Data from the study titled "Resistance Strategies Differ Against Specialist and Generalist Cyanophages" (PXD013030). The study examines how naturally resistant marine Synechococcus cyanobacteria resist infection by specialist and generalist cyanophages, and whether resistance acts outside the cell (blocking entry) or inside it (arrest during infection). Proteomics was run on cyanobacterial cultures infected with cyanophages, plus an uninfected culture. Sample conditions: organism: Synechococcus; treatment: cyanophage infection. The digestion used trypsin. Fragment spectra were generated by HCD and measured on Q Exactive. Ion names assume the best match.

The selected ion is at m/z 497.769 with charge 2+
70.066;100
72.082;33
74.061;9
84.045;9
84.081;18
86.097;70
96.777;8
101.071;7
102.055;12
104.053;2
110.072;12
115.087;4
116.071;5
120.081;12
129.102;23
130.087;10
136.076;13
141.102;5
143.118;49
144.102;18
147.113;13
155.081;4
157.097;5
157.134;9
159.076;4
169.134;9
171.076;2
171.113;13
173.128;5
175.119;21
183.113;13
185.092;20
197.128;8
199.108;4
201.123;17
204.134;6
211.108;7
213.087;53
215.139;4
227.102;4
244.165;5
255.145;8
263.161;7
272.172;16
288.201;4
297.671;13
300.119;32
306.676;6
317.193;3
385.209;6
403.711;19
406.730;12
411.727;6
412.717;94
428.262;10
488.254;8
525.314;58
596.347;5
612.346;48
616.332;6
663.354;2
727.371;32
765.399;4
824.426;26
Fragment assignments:
175.119  y1 +R
272.172  y2 +P
428.262  y4 +GV
525.314  y5 +P
263.161  y5 2+
612.346  y6 +S
306.676  y6 2+
727.371  y7 +D
824.426  y8 +P
412.717  y8 2+
171.113  b2 +GL
255.145  y2-NH3
297.671  y6-H2O 2+
403.711  y8-H2O 2+
143.118  a2
129.102  GV-CO internal
155.081  PG internal
157.097  GV internal
169.134  VP-CO internal
185.092  SP internal
197.128  VP internal
213.087  PD internal
300.119  PDS internal
70.066  P immonium
72.082  V immonium
86.097  L/I immonium
Call: GLPDSPGVPR 99%
Calculated mass: 993.5243 Da; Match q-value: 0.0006; Measured neutral mass: 993.523 Da; Peptide ends: one end was not made by the enzyme; Order taken from the database: G1-L2, G7-V8